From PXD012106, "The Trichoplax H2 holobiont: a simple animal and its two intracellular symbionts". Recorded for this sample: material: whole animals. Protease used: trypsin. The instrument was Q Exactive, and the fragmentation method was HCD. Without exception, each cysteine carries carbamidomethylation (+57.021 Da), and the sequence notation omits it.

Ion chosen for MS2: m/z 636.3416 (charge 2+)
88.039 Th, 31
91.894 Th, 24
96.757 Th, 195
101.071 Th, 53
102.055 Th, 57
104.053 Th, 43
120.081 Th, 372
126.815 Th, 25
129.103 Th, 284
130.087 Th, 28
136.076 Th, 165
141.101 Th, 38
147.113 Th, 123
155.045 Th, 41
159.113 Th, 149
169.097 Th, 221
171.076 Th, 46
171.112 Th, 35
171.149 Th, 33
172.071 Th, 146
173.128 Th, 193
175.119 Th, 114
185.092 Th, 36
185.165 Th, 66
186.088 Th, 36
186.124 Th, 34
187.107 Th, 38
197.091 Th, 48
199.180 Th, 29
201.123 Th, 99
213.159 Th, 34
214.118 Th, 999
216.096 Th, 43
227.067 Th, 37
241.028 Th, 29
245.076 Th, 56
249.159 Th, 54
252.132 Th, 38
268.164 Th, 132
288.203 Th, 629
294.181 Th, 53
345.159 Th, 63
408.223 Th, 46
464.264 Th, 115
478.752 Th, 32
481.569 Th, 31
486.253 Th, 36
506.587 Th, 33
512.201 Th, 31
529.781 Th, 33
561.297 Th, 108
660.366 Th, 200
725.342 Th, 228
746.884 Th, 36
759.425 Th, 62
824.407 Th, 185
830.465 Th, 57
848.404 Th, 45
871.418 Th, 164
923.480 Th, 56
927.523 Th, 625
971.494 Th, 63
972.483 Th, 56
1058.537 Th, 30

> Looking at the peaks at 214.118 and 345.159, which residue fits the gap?
Spacing 131.041 -> methionine (M), residue mass 131.040.

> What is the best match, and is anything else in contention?
VNMPAVVSADLR, probability 0.99

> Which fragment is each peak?
mz,ion
175.119,y1
288.203,y2
561.297,y5
660.366,y6
830.465,y8
927.523,y9
464.264,y9^2
529.781,y10^2
214.118,b2
345.159,b3
197.091,b2-NH3
186.124,a2
141.101,PA-CO internal
159.113,VS-CO internal
169.097,PA internal
171.112,AV internal
187.107,VS internal
268.164,PAV internal
88.039,Imm-D
104.053,Imm-M

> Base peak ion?
The peak at m/z 214.118 is the ion b2, which here means the first 2 residues (VN), charge 1+.